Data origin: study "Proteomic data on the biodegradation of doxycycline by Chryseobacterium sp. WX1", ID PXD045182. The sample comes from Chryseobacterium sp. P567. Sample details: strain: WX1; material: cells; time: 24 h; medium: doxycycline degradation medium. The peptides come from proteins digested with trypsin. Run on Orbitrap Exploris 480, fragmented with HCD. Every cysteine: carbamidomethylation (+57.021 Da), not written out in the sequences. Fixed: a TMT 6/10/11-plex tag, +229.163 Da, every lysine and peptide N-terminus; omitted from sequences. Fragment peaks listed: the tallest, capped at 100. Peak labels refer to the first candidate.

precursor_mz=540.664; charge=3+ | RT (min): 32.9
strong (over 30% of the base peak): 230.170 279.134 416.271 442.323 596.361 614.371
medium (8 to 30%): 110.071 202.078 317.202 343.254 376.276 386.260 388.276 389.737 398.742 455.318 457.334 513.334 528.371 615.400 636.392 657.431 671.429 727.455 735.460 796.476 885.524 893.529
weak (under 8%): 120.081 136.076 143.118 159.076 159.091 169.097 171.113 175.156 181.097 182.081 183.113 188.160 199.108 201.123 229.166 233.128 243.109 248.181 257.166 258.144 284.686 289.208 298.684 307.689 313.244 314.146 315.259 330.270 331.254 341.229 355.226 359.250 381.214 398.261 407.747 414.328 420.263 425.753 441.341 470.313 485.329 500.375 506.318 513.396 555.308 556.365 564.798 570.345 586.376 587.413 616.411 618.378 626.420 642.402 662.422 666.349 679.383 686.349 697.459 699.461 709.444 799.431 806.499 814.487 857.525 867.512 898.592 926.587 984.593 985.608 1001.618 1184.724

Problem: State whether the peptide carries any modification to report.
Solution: None.

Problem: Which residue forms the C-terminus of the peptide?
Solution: Residue: tyrosine (Y).

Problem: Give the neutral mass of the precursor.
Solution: Take the m/z, subtract 1.00728, multiply what remains by 3, and you get 1618.970 Da.

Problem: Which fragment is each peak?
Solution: Imm-Y 136.076 | int AV-CO 143.118 | int SA 159.076 | int AV 171.113 | int PT-H2O 181.097 | y1+ 182.081 | int IS-H2O 183.113 | int PT 199.108 | int IS 201.123 | intact tag 230.170 | int SAV 258.144 | y2+ 279.134 | a1+ 289.208 | b1+ 317.202 | a2+ 388.276 | b2-H2O+ 398.261 | b2+ 416.271 | int KP 455.318 | int VK 457.334 | a3+ 485.329 | int AVK 528.371 | a4+ 586.376 | b4-H2O+ 596.361 | b4+ 614.371 | int SAVK 615.400 | y3-H2O+ 618.378 | y3+ 636.392 | b9-H2O++ 662.422 | b9++ 671.429 | a5+ 699.461 | b5-H2O+ 709.444 | b5+ 727.455 | y4+ 735.460 | b6-H2O+ 796.476 | y5+ 806.499 | b6+ 814.487 | a7+ 857.525 | b7-H2O+ 867.512 | b7+ 885.524 | y6+ 893.529 | b8+ 984.593

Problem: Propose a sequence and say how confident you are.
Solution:
1) SVPTISAVKPY 99%

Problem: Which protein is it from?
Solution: cytochrome-c oxidase (AOB46_09580, A0A0N0ZYB0, Chryseobacterium indologenes), residues 548 to 558; it is shared, with other genes numbering 3.

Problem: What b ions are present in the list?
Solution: b1, b2, b4, b5, b6, b7, b8 and b9.

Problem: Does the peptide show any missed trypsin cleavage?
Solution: Missed cleavages: none.

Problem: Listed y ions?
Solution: y1, y2, y3, y4, y5 and y6.